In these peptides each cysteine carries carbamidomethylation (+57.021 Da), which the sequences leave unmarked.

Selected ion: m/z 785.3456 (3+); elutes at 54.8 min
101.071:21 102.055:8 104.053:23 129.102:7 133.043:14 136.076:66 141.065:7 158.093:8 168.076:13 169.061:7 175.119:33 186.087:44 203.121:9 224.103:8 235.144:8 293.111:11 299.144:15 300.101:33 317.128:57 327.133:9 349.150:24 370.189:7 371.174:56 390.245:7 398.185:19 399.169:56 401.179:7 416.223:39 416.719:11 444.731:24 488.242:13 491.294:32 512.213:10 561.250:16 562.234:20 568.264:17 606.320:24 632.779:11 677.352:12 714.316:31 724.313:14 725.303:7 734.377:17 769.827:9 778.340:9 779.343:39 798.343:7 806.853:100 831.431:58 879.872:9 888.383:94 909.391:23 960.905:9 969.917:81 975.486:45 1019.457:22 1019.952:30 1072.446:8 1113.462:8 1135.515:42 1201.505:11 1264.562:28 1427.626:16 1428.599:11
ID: QGMVYYGQYECSGPGADTSKR (confidence 0.99)
Chemical formula: C99H148N28O35S2; Calculated mass: 2353.0103 Da; Precursor mass error: +2.0 ppm; Share of listed intensity explained: 90%; Bond coverage: 18 of 20; Source protein: Pectinesterase (AXG93_1154s1860, A0A176WRJ2); Species: Marchantia polymorpha; Measured neutral mass: 2353.015 Da
Peak annotations: y1 = 175.119; y3 = 390.245; y4 = 491.294; y5 = 606.320; y6 = 677.352; y7 = 734.377; y8 = 831.431; y8^2 = 416.223; y9^2 = 444.731; y10 = 975.486; y10^2 = 488.242; y11 = 1135.515; y11^2 = 568.264; y12 = 1264.562; y12^2 = 632.779; y13 = 1427.626; y13^2 = 714.316; y14^2 = 778.340; y15^2 = 806.853; y16^2 = 888.383; y17^2 = 969.917; y18^2 = 1019.457; b2 = 186.087; b3 = 317.128; y14-NH3^2 = 769.827; y15-NH3^2 = 798.343; y16-NH3^2 = 879.872; y17-H2O^2 = 960.905; b2-H2O = 168.076; b2-NH3 = 169.061; b3-NH3 = 300.101; b4-H2O = 398.185; b4-NH3 = 399.169; b5-H2O = 561.250; b5-NH3 = 562.234; b6-H2O = 724.313; b6-NH3 = 725.303; b8-H2O = 909.391; b9-H2O = 1072.446; b10-H2O = 1201.505; a1 = 101.071; a2 = 158.093; precursor-H2O^3 = 779.343; int. YE = 293.111; int. YY = 327.133; int. YGQ = 349.150; int. YYGQ = 512.213; imm E = 102.055; imm M = 104.053; imm C(cam) = 133.043; imm Y = 136.076; y18^2 iso1 = 1019.952

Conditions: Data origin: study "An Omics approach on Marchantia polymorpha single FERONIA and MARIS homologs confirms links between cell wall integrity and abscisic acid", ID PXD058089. In terms of species, the sample is from Marchantia polymorpha. Conditions of this sample: run type: fraction series; material: thallus with rhizoids; pooled conditions: Tak-1, Tak-2, Mpfer-1, Mpmri-1; extract: strong cation exchange fractionation; fraction: SCX fraction 7. Protease: trypsin. Precursors were fragmented using HCD; instrument: Q Exactive Plus.